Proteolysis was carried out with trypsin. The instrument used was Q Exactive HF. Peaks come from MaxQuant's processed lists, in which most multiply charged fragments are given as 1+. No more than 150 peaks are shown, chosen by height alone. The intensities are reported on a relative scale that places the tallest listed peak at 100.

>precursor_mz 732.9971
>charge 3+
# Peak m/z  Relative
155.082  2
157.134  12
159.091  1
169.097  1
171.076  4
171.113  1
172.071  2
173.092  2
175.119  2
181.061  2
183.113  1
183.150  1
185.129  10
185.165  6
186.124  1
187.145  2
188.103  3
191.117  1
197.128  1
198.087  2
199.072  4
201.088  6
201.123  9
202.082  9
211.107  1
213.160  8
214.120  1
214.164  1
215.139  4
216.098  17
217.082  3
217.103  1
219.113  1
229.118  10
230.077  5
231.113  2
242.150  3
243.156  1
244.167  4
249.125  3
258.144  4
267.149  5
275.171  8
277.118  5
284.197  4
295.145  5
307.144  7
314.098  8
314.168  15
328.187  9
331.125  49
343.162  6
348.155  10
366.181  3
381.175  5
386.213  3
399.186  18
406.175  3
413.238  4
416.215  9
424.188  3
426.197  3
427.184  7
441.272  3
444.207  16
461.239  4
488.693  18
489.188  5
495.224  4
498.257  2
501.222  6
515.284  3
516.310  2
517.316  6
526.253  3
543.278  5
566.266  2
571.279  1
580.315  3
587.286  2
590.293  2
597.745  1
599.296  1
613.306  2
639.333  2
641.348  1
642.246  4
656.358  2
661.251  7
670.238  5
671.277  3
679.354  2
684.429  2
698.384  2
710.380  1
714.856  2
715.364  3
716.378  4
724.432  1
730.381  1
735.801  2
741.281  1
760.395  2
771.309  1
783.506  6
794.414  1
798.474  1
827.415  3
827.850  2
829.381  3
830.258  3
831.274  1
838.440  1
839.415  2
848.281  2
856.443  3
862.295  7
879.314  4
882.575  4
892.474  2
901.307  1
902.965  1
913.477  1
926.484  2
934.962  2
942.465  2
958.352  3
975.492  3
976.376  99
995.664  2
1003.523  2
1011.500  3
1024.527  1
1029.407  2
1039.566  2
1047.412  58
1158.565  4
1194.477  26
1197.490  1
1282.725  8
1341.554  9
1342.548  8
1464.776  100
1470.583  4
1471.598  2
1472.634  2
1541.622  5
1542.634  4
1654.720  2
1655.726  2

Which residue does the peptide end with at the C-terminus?
Lysine, symbol K.

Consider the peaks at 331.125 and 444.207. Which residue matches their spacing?
That is a gap of 113.082, so it matches leucine or isoleucine (L/I) (residue mass 113.084).

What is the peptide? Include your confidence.
1) TNDLVLAEFFAPW[Dioxidation]C[Carbamidomethyl]GHC[Carbamidomethyl]K (fairly high)

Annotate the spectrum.
int(LA-CO) = 157.13; W immonium = 159.09; int(AP) = 169.10; int(AE-CO) = 173.09; int(LA) = 185.13; int(LV-CO) = 185.17; a2 = 188.10; int(FA-CO) = 191.12; b2-H2O = 198.09; b2-NH3 = 199.07; int(AE) = 201.09; int(DL-CO) = 201.12; int(ND-CO) = 202.08; int(LV) = 213.16; int(LV) 13C = 214.16; b2 = 216.10; b2 13C = 217.10; int(FA) = 219.11; int(DL) = 229.12; int(ND) = 230.08; int(EF-CO) = 249.13; int(FF-CO) = 267.15; int(EF) = 277.12; int(VLA) = 284.20; int(FF) = 295.15; y2 = 307.14; b3-NH3 = 314.10; int(LAE) = 314.17; int(DLV) = 328.19; b3 = 331.13; int(NDL) = 343.16; int(AEF) = 348.16; int(FFA) = 366.18; int(EFF-H2O) = 406.18; int(VLAE) = 413.24; a4 = 416.22; int(EFF) = 424.19; b4-H2O = 426.20; b4-NH3 = 427.18; int(DLVL) = 441.27; b4 = 444.21; int(LAEF) = 461.24; y7 2+ = 488.69; int(AEFF) = 495.22; y4 = 501.22; a5 = 515.28; b5-NH3 = 526.25; b5 = 543.28; y9 2+ = 597.75; b6-NH3 = 639.33; b6 = 656.36; y5 = 661.25; int(PW[Dioxidation]C[Carbamidomethyl]GH) = 670.24; y10 2+ = 671.28; b7-NH3 = 710.38; y11 2+ = 735.80; y12 2+ = 771.31; y13 2+ = 827.85; b8-H2O = 838.44; b8-NH3 = 839.42; b8 = 856.44; y6-NH3 = 862.30; y6 = 879.31; y7 = 976.38; b9 = 1003.52; y8 = 1047.41; y9 = 1194.48; y10 = 1341.55; y10 13C = 1342.55; y11 = 1470.58; y11 13C = 1471.60; y12 = 1541.62; y12 13C = 1542.63; y13 = 1654.72; y13 13C = 1655.73